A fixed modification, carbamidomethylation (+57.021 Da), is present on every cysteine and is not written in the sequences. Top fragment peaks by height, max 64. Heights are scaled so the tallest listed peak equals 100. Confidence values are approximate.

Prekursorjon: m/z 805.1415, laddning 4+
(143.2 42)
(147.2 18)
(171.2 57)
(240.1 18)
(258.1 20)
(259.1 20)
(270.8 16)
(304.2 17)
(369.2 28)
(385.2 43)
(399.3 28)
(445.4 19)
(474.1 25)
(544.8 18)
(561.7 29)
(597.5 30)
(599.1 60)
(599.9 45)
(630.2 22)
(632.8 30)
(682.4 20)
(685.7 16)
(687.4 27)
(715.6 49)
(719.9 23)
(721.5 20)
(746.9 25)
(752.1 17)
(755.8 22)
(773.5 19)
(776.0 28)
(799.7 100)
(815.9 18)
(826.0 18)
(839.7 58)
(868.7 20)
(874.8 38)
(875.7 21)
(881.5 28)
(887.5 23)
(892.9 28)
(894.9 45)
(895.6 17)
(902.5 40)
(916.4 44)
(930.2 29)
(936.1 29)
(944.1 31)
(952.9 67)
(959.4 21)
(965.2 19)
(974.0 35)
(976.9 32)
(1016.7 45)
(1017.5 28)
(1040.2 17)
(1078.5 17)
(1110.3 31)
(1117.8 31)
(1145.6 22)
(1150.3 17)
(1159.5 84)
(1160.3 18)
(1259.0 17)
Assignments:
1159.5	y22++
839.7	y24+++
171.2	b2
715.6	b15++
894.9	y16++
1016.7	y29+++
143.2	a2
974.0	y18++
687.4	y12++ or y19+++
474.1	b5
258.1	b3
965.2	y18-H2O++
815.9	y23+++
147.2	y1
240.1	b3-H2O
Interpretation: VASSEEVAQVGTISAN(+0.98)GDKEIGEM(+15.99)IAHAMQK
Reliability: 70%
Also possible: VASSEEVAQVGTISANGDKEIGEM(+15.99)IAHAMQ(+0.98)K [15%]; VASSEEVAQVGTISANGDKEIGEMIAHAM(+15.99)Q(+0.98)K [10%]
The site of the modification is ambiguous.
Neutral mass: 3216.537 Da

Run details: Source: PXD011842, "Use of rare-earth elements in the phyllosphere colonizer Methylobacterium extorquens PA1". The sample material stems from Methylorubrum extorquens PA1. Conditions of this sample: strain: PA1; material: bacterial cells. Digestion protease: trypsin. MS/MS on Orbitrap Fusion, fragmentation by HCD. Fragment tolerance: 0.5 m/z.